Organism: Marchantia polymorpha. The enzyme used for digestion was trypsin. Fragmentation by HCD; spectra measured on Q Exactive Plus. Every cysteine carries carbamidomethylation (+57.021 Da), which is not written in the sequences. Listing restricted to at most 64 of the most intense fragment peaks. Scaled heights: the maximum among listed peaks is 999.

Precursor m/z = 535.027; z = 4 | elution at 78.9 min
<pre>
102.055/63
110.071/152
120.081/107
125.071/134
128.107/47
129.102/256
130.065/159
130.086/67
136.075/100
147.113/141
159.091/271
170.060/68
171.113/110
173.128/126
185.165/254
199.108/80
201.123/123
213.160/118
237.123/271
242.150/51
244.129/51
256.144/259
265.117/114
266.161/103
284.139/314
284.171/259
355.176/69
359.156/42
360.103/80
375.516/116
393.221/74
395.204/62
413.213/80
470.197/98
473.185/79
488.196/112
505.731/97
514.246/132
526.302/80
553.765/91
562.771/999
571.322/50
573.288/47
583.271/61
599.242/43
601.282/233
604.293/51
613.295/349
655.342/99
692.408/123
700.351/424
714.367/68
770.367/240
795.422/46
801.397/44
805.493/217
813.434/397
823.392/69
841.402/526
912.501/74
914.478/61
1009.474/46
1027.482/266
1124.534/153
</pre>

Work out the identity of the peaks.
- y1 +K, 147.11
- y2 +H, 284.17
- y3 +E, 413.21
- y4 +I, 526.30
- y5 +E, 655.34
- y6 +D, 770.37
- y7 +A, 841.40
- y8 +W, 1027.48
- y8^2, 514.25
- y9 +P, 1124.53
- y9^2, 562.77
- y9^3, 375.52
- y10^2 +T, 613.30
- b2 +VL, 213.16
- b6, 700.35
- b7 +L, 813.43
- b8 +V, 912.50
- y1-18, 129.10
- y1-17, 130.09
- y2-18, 266.16
- y3-18, 395.20
- y7-18, 823.39
- y8-18, 1009.47
- y8-17^2, 505.73
- y9-18^2, 553.77
- y10-18^2, 604.29
- b7-18, 795.42
- a2, 185.17
- int. TP-28, 171.11
- int. VT-28, 173.13
- int. TP, 199.11
- int. VT, 201.12
- int. KD, 244.13
- int. PW-28, 256.14
- int. PW, 284.14
- int. PWA, 355.18
- int. KDD, 359.16
- int. DDE, 360.10
- int. DDEL, 473.19
- int. KDDE, 488.20
- int. PWADE, 599.24
- imm E, 102.06
- imm H, 110.07
- imm W, 159.09

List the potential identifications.
VLKDDELVTPWADEIEHK
Estimated probability: 99%

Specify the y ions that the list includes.
y1, y2, y3, y4, y5, y6, y7, y8, y9 and y10.

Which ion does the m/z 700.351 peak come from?
The ion at m/z 700.351 is b6, corresponding to the first 6 residues (VLKDDE), charge 1+.